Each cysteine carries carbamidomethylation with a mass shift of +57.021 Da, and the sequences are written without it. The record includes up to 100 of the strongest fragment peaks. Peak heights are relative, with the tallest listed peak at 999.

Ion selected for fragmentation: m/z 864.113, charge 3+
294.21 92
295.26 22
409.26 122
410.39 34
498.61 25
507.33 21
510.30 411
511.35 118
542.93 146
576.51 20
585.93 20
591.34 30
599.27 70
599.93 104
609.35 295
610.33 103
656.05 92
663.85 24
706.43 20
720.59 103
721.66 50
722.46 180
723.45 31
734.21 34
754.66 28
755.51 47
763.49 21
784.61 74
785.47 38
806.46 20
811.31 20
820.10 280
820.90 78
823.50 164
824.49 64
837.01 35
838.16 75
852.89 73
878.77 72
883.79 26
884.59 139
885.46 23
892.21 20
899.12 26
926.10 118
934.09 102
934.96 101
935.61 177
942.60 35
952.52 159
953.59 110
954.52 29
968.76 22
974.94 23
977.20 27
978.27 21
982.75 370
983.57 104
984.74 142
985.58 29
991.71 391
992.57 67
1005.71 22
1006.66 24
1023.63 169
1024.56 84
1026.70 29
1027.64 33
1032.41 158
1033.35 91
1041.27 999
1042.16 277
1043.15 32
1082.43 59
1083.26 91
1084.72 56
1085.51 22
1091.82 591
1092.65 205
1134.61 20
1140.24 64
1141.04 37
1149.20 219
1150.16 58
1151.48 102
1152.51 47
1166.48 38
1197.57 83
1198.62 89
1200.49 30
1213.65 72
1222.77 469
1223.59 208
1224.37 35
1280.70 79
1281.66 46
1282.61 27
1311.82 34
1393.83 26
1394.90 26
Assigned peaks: y(2) +FK = 294.21; y(3) +D = 409.26; y(4) +T = 510.30; y(5) +V = 609.35; y(6) +I = 722.46; y(7) +T = 823.50; y(8) +E = 952.52; y(9) +A = 1023.63; y(11) +EQ = 1280.70; y(12) +L = 1393.83; b(9) = 942.60; b(10)^2+ +A = 507.33; b(11)^2+ +A = 542.93; b(12) +I = 1197.57; b(13)^2+ +L = 656.05; b(14)^2+ +E = 720.59; b(15)^2+ +Q = 784.61; b(16)^2+ +A = 820.10; b(17)^2+ +E = 884.59; b(19)^2+ +TI = 991.71; b(20)^2+ +V = 1041.27; b(21)^2+ +T = 1091.82; b(22)^2+ +D = 1149.20; b(23)^2+ +F = 1222.77; y(5)-H2O = 591.34; y(7)-NH3 = 806.46; y(10)-NH3 = 1134.61; b(18)-H2O^2+ = 926.10; b(19)-H2O^2+ = 982.75; y(3) M+1 = 410.39; y(4) M+1 = 511.35; y(5) M+1 = 610.33; y(6) M+1 = 723.45; y(7) M+1 = 824.49; y(8) M+1 = 953.59; y(9) M+1 = 1024.56; y(11) M+1 = 1281.66; y(12) M+1 = 1394.90
Leading candidate: DGGLNKEDIAAILEQAETIVTDFK
ID confidence: 99%
Elemental formula: C113H184N28O41
Calculated monoisotopic mass: 2589.3174 Da
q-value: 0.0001
Observed mass: 2589.317 Da
Order taken from the database: D1-I9

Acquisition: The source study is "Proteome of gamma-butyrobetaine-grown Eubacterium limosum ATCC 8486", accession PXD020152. Sample source (organism): Eubacterium limosum. Conditions of this sample: strain: ATCC 8486; genome: CP019962.1; material: cells; treatment: gamma-butyrobetaine as growth substrate; dose: 50 mM; medium: defined anaerobic low salt medium. Cleaved with trypsin. Mass spectrometer used: Orbitrap Fusion. Fragment masses are of low resolution, good to about 0.5 m/z.